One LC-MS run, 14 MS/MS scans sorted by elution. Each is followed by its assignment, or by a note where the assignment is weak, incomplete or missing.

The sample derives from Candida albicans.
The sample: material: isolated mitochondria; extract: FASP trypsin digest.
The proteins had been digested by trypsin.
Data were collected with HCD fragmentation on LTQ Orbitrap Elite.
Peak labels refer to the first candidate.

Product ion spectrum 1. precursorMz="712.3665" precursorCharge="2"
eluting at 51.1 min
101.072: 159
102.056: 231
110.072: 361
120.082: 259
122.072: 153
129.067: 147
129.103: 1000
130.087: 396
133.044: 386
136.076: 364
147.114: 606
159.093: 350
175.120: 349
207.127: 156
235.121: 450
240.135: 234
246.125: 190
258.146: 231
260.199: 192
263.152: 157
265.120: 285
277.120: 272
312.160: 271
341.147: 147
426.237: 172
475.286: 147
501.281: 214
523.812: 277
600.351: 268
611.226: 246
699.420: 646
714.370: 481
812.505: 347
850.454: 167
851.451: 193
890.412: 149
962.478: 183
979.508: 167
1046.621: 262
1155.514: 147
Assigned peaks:
- 110.072: Imm-H
- 133.044: Imm-C(cam)
- 175.120: y1+
- 475.286: y9++
- 501.281: y5+
- 523.812: y10++
- 600.351: y6+
- 611.226: b5+
- 699.420: y7+
- 812.505: y8+
- 1046.621: y10+
Candidate: DTC[Carbamidomethyl]PHIVVATPGR with an M+1 precursor [99%]

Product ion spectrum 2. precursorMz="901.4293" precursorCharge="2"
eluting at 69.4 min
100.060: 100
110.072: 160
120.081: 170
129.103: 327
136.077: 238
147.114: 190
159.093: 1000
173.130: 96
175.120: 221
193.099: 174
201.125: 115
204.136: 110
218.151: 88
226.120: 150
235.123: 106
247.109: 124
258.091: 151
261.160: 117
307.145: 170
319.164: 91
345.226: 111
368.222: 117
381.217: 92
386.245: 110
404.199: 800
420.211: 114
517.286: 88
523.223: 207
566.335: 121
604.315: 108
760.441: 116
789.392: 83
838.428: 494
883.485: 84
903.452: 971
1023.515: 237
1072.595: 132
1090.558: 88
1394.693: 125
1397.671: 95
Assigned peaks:
- 110.072: Imm-H
- 129.103: y1-H2O+
- 136.077: Imm-Y
- 147.114: y1+
- 159.093: Imm-W
- 173.130: internal-SL-CO
- 193.099: a2+
- 201.125: internal-SL
- 226.120: internal-QP
- 235.123: internal-PH
- 258.091: internal-PC[Carbamidomethyl]
- 307.145: y2+
- 404.199: y3+
- 517.286: y4+
- 604.315: y5+
- 838.428: y7+
- 1023.515: y9+
- 1394.693: y13+
- 1397.671: b13+
Candidate: GYWGSNLGQPHSLPC[Carbamidomethyl]K with an M+1 precursor [99%]

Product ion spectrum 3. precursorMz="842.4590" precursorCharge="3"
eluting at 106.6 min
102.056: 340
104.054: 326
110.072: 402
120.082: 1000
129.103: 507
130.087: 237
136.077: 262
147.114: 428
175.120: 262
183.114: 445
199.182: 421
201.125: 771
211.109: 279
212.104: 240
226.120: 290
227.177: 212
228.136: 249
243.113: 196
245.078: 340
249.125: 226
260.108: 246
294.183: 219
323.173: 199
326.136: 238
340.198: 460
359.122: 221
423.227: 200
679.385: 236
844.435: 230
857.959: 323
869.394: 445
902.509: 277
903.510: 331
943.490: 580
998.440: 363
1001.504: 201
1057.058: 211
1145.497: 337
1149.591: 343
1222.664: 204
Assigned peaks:
- 102.056: Imm-E
- 136.077: Imm-Y
- 175.120: y1+
- 199.182: a2+
- 227.177: b2+
- 679.385: b7-NH3+
- 857.959: y13++
- 943.490: y15++
- 1057.058: y17++
- 1149.591: y19++
Candidate: IINANIGNPQQLEQRPLTWYR with an M+1 precursor [90%]

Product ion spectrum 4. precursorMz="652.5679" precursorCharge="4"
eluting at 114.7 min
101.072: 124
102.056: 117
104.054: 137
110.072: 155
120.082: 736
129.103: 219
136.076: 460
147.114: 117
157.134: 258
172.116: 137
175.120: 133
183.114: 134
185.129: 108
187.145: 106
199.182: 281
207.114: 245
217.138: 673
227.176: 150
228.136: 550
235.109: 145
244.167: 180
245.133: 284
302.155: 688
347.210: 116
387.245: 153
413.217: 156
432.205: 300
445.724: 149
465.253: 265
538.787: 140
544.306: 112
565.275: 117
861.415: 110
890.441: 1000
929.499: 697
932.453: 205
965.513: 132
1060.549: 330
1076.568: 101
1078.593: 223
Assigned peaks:
- 101.072: Imm-Q
- 102.056: Imm-E
- 110.072: Imm-H
- 120.082: Imm-F
- 129.103: y1-H2O+
- 136.076: Imm-Y
- 147.114: y1+
- 157.134: a2+
- 185.129: b2+
- 207.114: y3++
- 228.136: internal-GVA
- 413.217: y3+
- 861.415: y7+
- 932.453: y8+
Candidate: ALNGVAADVQGTDFSEVAYDAVHEK with an M+1 precursor [50%]; else ALN[Deamidated]GVAADVQGTDFSEVAYDAVHEK [5%]; else other [45%]

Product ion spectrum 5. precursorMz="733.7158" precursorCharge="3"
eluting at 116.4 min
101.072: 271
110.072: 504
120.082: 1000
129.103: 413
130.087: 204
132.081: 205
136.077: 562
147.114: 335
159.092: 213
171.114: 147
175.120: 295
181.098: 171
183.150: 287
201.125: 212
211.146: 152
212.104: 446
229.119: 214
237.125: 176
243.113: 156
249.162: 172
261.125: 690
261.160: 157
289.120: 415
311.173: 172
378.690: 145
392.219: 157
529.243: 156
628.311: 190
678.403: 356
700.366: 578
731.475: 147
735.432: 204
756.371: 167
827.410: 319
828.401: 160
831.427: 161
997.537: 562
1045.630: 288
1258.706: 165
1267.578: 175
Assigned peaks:
- 101.072: Imm-Q
- 110.072: Imm-H
- 120.082: Imm-F
- 136.077: Imm-Y
- 175.120: y1+
- 378.690: b6++
- 529.243: b4+
- 628.311: b5+
- 700.366: y6+
- 756.371: b6+
- 827.410: b7+
- 997.537: y9+
Candidate: HDIYVQAINFPTVPIGEER with an M+1 precursor [85%]; else other [15%]

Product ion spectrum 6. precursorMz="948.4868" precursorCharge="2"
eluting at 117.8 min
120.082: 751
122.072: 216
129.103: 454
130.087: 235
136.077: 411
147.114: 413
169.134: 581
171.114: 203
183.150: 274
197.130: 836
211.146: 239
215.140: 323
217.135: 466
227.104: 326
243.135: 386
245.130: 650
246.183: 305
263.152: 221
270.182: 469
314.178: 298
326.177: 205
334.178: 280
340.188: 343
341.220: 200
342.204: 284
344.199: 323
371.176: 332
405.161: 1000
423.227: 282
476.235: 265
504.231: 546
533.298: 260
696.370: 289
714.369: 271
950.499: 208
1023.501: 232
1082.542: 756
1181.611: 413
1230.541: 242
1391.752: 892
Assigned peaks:
- 120.082: Imm-F
- 129.103: y1-H2O+
- 130.087: y1-NH3+
- 136.077: Imm-Y
- 147.114: y1+
- 169.134: a2+
- 183.150: internal-PI-CO
- 197.130: b2+
- 211.146: internal-PI
- 215.140: internal-EL-CO
- 217.135: internal-PF-CO
- 243.135: internal-EL
- 245.130: internal-PF
- 246.183: y2+
- 270.182: internal-IVG
- 344.199: b3+
- 371.176: internal-C[Carbamidomethyl]PI
- 405.161: internal-PFC[Carbamidomethyl]
- 476.235: a4+
- 504.231: b4+
- 533.298: y5+
- 714.369: b6+
- 1082.542: y10+
- 1181.611: y11+
- 1391.752: y13+
Candidate: VPFC[Carbamidomethyl]PIVGSELYSAEVK with an M+1 precursor [99%]

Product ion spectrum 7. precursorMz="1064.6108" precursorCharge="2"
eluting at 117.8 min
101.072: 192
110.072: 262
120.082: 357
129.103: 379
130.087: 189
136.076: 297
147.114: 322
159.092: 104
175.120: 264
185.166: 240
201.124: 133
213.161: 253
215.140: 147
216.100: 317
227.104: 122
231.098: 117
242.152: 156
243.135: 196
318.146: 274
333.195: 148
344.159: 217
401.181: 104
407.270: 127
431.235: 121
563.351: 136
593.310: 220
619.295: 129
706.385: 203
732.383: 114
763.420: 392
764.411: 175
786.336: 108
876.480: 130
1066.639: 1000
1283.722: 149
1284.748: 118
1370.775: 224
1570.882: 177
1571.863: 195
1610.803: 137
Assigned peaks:
- 101.072: Imm-Q
- 110.072: Imm-H
- 120.082: Imm-F
- 129.103: y1-H2O+
- 130.087: y1-NH3+
- 147.114: y1+
- 185.166: a2+
- 213.161: b2+
- 242.152: internal-GAL
- 407.270: y3+
- 563.351: y5+
- 1283.722: y13+
- 1370.775: y14+
- 1570.882: y16+
Candidate: IVSQQSLSGTGALHLAGVFIK with an M+2 precursor [90%]

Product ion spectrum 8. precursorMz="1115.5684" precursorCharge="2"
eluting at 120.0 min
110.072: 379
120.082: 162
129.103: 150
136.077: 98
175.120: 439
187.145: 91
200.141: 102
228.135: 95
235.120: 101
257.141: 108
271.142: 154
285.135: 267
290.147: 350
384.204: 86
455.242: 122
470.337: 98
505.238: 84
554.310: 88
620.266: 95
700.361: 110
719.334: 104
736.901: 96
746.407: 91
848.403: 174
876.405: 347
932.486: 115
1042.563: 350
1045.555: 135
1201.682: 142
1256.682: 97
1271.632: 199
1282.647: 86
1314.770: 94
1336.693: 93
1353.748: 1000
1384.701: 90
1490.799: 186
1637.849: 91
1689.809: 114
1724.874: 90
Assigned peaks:
- 110.072: Imm-H
- 120.082: Imm-F
- 129.103: a2+
- 136.077: Imm-Y
- 175.120: y1+
- 235.120: internal-HP
- 257.141: internal-FH-CO
- 271.142: b3+
- 285.135: internal-FH
- 290.147: y2+
- 505.238: b5+
- 620.266: y6+
- 719.334: y7+
- 736.901: y14-H2O++
- 848.403: a8+
- 876.405: b8+
- 1042.563: y10+
- 1256.682: y12+
- 1336.693: y13-NH3+
- 1353.748: y13+
- 1490.799: y14+
- 1637.849: y15+
- 1724.874: y16+
Candidate: GVNYASFHPTLPLIVSAGDDR with an M+1 precursor [90%]

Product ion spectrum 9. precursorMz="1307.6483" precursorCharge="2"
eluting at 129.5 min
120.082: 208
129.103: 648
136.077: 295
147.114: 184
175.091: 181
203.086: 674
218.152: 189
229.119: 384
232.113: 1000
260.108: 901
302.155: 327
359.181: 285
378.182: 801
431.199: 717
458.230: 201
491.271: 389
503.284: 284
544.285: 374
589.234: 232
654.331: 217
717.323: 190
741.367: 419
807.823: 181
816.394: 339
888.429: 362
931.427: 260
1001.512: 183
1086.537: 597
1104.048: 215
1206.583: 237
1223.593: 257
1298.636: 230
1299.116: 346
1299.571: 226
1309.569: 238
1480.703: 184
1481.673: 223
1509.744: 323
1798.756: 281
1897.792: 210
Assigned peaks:
- 120.082: Imm-F
- 129.103: y1-H2O+
- 147.114: y1+
- 175.091: a2+
- 203.086: b2+
- 302.155: b3+
- 431.199: b4+
- 503.284: y4+
- 544.285: b5+
- 1086.537: y9+
- 1206.583: y10-NH3+
- 1223.593: y10+
- 1298.636: precursor-NH3++
- 1509.744: b13-H2O+
Candidate: AMVEILDDFVEKHPEELDNIEK with an M+1 precursor [90%]

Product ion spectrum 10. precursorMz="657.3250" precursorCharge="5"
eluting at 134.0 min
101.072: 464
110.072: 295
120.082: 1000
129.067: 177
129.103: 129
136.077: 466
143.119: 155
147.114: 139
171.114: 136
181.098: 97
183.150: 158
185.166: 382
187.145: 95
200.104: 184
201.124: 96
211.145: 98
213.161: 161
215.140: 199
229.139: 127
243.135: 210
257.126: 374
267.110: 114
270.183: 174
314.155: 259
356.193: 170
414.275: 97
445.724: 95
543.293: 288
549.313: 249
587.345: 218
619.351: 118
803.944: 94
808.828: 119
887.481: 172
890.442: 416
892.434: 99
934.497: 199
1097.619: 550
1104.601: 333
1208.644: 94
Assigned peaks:
- 101.072: Imm-Q
- 110.072: Imm-H
- 120.082: Imm-F
- 129.103: y1-H2O+
- 136.077: Imm-Y
- 147.114: y1+
- 257.126: internal-GAQ
- 270.183: internal-GIV
- 356.193: internal-VGAQ
- 549.313: y11++
- 808.828: b16++
- 887.481: y9+
- 1097.619: y11+
Candidate: GGSMHMFTN[Deamidated]GFYGGNGIVGAQVPLGAGLAFSHK with an M+2 precursor [35%]; else GGSMHMFTNGFYGGN[Deamidated]GIVGAQVPLGAGLAFSHK with an M+2 precursor [25%]; else other [40%]

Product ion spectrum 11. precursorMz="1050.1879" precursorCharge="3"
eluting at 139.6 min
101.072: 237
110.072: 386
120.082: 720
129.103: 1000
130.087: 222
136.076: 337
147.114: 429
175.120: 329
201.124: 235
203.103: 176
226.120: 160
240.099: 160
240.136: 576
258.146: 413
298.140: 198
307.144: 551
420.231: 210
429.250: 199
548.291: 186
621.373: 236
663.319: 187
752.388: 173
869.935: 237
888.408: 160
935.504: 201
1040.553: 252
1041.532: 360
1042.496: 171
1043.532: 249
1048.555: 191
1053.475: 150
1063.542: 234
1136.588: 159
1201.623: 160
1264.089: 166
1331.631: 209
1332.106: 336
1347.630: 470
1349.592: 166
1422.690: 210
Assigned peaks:
- 101.072: Imm-Q
- 110.072: Imm-H
- 120.082: Imm-F
- 129.103: y1-H2O+
- 130.087: y1-NH3+
- 147.114: y1+
- 201.124: internal-TV
- 240.136: b3-H2O+
- 258.146: b3+
- 307.144: y2+
- 420.231: y3+
- 548.291: y4+
- 621.373: b6+
- 663.319: y5+
- 1063.542: b10+
- 1331.631: y22++
- 1347.630: y11+
- 1422.690: b13+
Candidate: GTVLLHNAQEMLDFTKGEEQQLDQLC[Carbamidomethyl]K with an M+3 precursor [85%]; else other [15%]

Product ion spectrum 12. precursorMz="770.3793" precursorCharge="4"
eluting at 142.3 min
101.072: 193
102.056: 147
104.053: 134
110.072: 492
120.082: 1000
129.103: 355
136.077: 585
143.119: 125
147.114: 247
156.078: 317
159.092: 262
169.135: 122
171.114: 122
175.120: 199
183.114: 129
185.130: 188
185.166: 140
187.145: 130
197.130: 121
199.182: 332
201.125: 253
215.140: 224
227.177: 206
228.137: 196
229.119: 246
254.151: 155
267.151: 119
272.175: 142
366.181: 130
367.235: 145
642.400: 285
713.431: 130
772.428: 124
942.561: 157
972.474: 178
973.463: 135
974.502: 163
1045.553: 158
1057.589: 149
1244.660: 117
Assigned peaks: no assignments
Candidate: unassigned

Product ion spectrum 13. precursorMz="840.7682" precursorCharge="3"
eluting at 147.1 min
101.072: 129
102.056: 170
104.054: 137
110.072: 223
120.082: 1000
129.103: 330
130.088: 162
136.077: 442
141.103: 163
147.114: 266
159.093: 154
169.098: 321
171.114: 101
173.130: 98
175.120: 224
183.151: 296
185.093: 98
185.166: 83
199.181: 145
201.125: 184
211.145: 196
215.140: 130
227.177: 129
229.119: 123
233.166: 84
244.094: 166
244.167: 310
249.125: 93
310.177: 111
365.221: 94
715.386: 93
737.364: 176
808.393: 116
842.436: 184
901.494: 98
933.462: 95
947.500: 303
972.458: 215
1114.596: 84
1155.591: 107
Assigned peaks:
- 101.072: Imm-Q
- 102.056: Imm-E
- 110.072: Imm-H
- 120.082: Imm-F
- 129.103: y1-H2O+
- 130.088: y1-NH3+
- 141.103: a2+
- 147.114: y1+
- 169.098: b2+
- 365.221: b4-H2O+
- 1155.591: y10+
Candidate: APITFFDEATSALDTHTEQALLK with an M+1 precursor [60%]; else other [40%]

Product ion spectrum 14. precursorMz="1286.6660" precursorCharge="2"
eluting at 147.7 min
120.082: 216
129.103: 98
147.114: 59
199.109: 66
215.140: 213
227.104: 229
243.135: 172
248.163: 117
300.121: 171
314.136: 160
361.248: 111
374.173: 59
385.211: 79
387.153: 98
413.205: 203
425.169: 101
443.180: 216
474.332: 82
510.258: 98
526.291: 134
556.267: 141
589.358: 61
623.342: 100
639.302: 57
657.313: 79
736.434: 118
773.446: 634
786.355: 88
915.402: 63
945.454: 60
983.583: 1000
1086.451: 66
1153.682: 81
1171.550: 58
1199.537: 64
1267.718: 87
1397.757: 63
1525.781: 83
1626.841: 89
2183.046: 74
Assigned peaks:
- 120.082: Imm-F
- 129.103: y1-H2O+
- 147.114: y1+
- 199.109: internal-PE-CO
- 215.140: a2+
- 227.104: internal-PE
- 243.135: b2+
- 248.163: y2+
- 300.121: internal-PSD
- 314.136: internal-PES
- 361.248: y3+
- 374.173: internal-FPE
- 413.205: internal-LPSD
- 443.180: internal-PESE
- 474.332: y4+
- 510.258: internal-PLPSD
- 526.291: internal-PSDII
- 556.267: internal-PESEL
- 589.358: y5+
- 623.342: internal-PLPSDI
- 657.313: internal-PESELT
- 773.446: y7+
- 945.454: b8+
- 983.583: y9+
- 1153.682: y11+
- 1267.718: y12+
- 1525.781: y14+
- 1626.841: y15+
Candidate: ELFPESELTEENGIPLPSDIITK with an M+1 precursor [95%]